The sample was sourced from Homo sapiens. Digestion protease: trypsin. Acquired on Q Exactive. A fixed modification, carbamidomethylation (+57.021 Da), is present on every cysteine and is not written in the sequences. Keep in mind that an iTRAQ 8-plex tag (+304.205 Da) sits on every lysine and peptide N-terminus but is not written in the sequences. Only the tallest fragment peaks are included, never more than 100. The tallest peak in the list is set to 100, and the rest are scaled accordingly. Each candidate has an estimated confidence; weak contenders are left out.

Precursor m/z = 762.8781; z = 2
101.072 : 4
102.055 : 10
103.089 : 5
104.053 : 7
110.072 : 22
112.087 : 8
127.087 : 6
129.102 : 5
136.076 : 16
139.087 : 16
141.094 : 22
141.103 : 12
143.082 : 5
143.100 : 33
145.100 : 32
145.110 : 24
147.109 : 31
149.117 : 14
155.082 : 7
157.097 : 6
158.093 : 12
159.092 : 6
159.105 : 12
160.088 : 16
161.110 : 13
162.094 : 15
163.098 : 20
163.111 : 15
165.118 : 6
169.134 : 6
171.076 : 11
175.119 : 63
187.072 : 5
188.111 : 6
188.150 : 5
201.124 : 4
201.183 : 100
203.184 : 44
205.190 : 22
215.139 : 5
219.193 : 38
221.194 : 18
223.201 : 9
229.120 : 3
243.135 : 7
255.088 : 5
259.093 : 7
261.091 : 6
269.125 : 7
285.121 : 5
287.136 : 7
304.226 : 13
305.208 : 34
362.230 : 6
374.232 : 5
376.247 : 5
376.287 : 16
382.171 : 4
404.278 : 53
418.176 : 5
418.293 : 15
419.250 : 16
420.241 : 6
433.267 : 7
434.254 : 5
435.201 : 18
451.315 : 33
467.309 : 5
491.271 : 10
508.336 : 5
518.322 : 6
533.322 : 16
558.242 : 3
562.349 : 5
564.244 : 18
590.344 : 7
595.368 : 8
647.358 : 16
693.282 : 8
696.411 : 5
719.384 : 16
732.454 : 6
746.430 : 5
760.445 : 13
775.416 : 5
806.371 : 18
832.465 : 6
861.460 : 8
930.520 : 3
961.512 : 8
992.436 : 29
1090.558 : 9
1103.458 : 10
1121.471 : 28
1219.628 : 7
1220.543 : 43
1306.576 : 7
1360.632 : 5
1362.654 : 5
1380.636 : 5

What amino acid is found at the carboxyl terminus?
Arginine, i.e. R.

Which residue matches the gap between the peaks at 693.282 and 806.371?
The step is 113.089; leucine or isoleucine (L/I) has residue mass 113.084 and matches it.

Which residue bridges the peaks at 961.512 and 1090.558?
It works out to 129.046, which fits glutamate (E) (residue mass 129.043).

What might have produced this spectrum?
  VEGELEEMER, probability 0.99

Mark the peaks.
175.119: y1 +R; 435.201: y3 +ME; 564.244: y4 +E; 693.282: y5 +E; 806.371: y6 +L; 992.436: y8 +GE; 1121.471: y9 +E; 404.278: b1 +V; 533.322: b2 +E; 590.344: b3 +G; 719.384: b4 +E; 832.465: b5 +L; 961.512: b6 +E; 1090.558: b7 +E; 158.093: y1-NH3; 287.136: y2-NH3; 418.176: y3-NH3; 1103.458: y9-H2O; 376.287: a1; 562.349: a3; 102.055: imm. E; 104.053: imm. M; 112.087: imm. R-NH3

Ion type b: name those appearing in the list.
b1, b2, b3, b4, b5, b6 and b7.

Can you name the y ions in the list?
y1, y3, y4, y5, y6, y8 and y9.

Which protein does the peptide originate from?
Myosin-10 (MYH10, P35580), residues 871 to 880.